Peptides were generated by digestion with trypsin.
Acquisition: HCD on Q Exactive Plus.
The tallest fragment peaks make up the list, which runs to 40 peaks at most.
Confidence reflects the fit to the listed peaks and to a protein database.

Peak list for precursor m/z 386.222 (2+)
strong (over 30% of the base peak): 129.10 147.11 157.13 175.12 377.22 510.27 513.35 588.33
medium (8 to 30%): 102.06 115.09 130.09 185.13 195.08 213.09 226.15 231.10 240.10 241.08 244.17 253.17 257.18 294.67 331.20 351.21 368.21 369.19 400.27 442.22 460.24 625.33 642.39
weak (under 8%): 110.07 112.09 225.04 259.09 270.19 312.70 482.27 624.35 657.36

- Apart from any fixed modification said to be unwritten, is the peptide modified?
  None to report.

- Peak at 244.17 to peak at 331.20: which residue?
  Peak-to-peak difference 87.03; matches serine (S), residue mass 87.03.

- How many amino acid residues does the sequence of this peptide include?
  7 residues.

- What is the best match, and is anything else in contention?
  QIAQSPK [85%]

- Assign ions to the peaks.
  y1-H2O = 129.10; y1-NH3 = 130.09; y1 = 147.11; y2-H2O = 226.15; y2 = 244.17; y3 = 331.20; precursor-H2O²⁺ = 377.22; b5-H2O = 510.27; b6 = 625.33